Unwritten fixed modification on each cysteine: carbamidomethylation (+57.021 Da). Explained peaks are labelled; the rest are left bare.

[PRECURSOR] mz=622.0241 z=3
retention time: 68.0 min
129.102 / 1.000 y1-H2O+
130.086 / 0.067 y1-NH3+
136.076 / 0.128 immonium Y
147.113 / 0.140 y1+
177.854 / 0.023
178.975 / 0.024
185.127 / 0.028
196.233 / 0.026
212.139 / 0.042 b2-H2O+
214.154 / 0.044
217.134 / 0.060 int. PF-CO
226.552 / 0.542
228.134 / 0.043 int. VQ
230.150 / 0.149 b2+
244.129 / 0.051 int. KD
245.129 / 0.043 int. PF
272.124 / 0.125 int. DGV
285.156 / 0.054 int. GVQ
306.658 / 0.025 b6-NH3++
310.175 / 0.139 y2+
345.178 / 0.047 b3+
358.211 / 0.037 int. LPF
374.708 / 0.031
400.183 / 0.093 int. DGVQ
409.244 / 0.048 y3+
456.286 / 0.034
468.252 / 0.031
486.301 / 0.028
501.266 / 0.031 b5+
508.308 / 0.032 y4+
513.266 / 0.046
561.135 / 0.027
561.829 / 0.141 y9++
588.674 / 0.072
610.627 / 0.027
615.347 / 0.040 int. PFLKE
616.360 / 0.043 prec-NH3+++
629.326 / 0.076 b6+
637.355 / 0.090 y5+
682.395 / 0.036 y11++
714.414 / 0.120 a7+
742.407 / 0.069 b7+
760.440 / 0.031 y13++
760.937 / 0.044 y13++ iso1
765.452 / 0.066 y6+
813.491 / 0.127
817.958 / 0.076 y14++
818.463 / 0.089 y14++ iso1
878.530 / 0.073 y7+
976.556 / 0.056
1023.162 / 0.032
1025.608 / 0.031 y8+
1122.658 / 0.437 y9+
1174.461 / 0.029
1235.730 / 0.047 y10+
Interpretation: TKDGVQLPFLKEVVYK, 0.99
Modifications: none; Elemental formula: C88H142N20O24; Intensity explained: 76%; Bond coverage: 13 of 15; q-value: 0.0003; Observed mass: 1863.050 Da; Residues the ladder does not order: T1-K2, G4-V5

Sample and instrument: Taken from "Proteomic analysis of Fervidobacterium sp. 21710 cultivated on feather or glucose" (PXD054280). Recorded for this sample: organism: Fervidobacterium sp; strain: DSM 21710; genome: CP126500. Digestion enzyme: trypsin. The spectra were recorded on Orbitrap Exploris 480.